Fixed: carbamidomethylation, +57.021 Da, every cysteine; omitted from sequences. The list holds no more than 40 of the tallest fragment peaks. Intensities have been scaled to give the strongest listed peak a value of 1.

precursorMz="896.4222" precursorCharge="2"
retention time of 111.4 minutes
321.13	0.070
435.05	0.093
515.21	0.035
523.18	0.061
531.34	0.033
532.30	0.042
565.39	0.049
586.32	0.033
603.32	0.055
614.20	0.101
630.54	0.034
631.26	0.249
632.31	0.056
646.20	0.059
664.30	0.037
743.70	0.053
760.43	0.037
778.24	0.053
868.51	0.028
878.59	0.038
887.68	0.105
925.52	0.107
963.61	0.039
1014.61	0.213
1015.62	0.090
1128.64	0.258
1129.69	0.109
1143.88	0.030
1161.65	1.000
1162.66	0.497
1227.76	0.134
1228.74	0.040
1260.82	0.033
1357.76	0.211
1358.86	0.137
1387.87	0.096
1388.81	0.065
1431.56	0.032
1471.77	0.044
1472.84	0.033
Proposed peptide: CCNPVPGDDIVGFITK (99%)
Theoretical neutral mass: 1790.8331 Da; Precursor error: -1.8 ppm; Intensity explained: 72%; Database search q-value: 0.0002; From protein: GTP pyrophosphokinase (relA, O54408); Residues: 602-617; Species: Bacillus subtilis; Precursor neutral mass: 1790.830 Da
Identified fragments:
| m/z | ion |
|---|---|
| 321.13 | b2 |
| 435.05 | b3 |
| 515.21 | b4-NH3 |
| 532.30 | b4 |
| 565.39 | y5 |
| 603.32 | a5 |
| 614.20 | b5-NH3 |
| 631.26 | b5 |
| 632.31 | b5 M+1 |
| 760.43 | y7-NH3 |
| 887.68 | prec-H2O++ |
| 1128.64 | b10 |
| 1129.69 | b10 M+1 |
| 1161.65 | y11 |
| 1162.66 | y11 M+1 |
| 1260.82 | y12 |
| 1357.76 | y13 |
| 1358.86 | y13 M+1 |
| 1431.56 | b13 |
| 1471.77 | y14 |
| 1472.84 | y14 M+1 |

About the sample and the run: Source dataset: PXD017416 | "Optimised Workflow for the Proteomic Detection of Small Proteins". Derived from Bacillus subtilis subsp. subtilis str. 168. Conditions of this sample: strain: 168 trp+; material: cells; extract: trypsin digest; method: LTQ Orbitrap Elite, CID. The digesting enzyme was trypsin. Dissociation method: CID. Low-resolution MS/MS; allow 0.5 m/z on fragment masses.